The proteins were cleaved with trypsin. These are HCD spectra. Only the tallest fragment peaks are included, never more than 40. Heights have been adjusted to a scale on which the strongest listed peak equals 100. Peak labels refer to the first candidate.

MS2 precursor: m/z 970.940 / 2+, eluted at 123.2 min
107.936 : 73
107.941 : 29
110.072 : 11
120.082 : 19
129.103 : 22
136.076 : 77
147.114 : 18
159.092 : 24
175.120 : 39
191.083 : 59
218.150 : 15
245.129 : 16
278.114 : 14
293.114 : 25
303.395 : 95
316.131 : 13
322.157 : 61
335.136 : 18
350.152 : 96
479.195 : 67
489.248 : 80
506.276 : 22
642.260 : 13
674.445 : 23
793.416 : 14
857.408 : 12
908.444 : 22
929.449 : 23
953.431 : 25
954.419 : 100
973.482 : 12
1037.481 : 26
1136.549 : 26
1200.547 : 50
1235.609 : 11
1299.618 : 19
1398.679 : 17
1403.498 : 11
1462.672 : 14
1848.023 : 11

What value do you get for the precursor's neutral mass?
1939.865 Da; that is (m/z − 1.00728) times 2.

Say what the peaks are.
y1 +K at 147.11; y2 +A at 218.15; y7 at 793.42; y8 +D at 908.44; y9 +E at 1037.48; y10 +Y at 1200.55; y11 +V at 1299.62; y12 +Y at 1462.67; b2 +YW at 350.15; b3 +E at 479.20; b4 +Y at 642.26; y1-H2O at 129.10; y9-CH4SO at 973.48; y10-CH4SO at 1136.55; y12-CH4SO at 1398.68; a2 at 322.16; imm(Y) at 136.08; imm(W) at 159.09

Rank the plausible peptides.
YWEYVYEDSM[+15.9949]DLIAK
Confidence: almost certain